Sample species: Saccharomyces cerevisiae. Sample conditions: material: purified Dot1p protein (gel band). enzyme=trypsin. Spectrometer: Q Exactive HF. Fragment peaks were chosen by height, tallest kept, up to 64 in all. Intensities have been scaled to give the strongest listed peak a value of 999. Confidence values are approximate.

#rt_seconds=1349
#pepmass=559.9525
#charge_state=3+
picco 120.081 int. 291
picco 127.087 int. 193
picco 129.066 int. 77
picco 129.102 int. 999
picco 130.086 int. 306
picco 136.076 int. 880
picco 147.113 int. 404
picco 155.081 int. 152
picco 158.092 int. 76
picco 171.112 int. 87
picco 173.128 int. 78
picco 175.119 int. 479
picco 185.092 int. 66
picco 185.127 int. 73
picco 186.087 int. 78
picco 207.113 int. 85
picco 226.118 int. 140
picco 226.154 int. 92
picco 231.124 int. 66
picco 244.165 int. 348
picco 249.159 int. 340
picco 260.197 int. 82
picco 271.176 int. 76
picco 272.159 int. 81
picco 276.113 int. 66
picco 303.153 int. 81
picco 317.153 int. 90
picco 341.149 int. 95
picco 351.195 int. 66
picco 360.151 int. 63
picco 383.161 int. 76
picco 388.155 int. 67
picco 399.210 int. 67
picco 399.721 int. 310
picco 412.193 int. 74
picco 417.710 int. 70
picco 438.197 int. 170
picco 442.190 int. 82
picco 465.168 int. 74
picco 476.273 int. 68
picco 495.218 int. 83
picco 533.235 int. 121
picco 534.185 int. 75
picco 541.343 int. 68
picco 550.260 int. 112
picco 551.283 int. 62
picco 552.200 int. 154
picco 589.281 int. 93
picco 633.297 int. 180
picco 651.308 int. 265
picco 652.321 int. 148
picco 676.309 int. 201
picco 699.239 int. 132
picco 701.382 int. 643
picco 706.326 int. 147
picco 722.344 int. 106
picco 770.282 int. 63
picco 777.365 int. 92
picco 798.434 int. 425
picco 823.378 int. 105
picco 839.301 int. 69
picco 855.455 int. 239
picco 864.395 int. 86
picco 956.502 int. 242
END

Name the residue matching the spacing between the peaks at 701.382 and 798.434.
The gap amounts to 97.052; the matching residue is proline (P) at residue mass 97.053.

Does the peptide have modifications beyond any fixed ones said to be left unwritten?
No, none.

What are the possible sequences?
KYSGNTATGPPQDTIK
Match probability: 99%

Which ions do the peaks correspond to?
127.087  internal GP-CO
129.102  y1-H2O
130.086  y1-NH3
136.076  Y immonium
147.113  y1
155.081  internal GP
226.118  internal PQ
260.197  y2
317.153  b6-H2O++
351.195  y6++
360.151  internal SGNT
399.721  y7++
438.197  internal PPQD
442.190  internal PQDT
476.273  y4
533.235  b5-NH3
550.260  b5
633.297  b6-H2O
651.308  b6
701.382  y6
722.344  b7
798.434  y7
855.455  y8
956.502  y9

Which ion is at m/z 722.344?
The m/z 722.344 peak is b7, meaning the first 7 residues (KYSGNTA), charge 1+.

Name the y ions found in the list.
y1, y2, y4, y6, y7, y8 and y9.